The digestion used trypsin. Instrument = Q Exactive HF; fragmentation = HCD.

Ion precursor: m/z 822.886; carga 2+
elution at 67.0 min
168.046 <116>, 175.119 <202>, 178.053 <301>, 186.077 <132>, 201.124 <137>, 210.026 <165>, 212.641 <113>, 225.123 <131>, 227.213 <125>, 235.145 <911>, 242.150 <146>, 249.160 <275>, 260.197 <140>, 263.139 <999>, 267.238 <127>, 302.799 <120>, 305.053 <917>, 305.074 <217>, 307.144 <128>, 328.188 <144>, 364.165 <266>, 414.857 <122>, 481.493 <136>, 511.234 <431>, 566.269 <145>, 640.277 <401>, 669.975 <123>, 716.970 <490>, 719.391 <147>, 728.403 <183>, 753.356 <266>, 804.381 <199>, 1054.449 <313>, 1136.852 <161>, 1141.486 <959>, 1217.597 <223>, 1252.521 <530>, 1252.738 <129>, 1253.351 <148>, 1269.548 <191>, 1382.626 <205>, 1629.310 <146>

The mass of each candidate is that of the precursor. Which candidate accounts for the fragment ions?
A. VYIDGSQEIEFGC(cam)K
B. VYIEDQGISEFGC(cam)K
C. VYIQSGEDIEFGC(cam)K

Best fit: C
The counts of b and y ions that match are 8 for A, 7 for B and 10 for C.

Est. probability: 0.99
Peaks accounted for: 307.144 is y2, 364.165 is y3, 511.234 is y4, 640.277 is y5, 753.356 is y6, 1054.449 is y9, 1141.486 is y10, 1269.548 is y11, 1382.626 is y12, 263.139 is b2, 1252.521 is y11-NH3, 235.145 is a2, 242.150 is int. IQ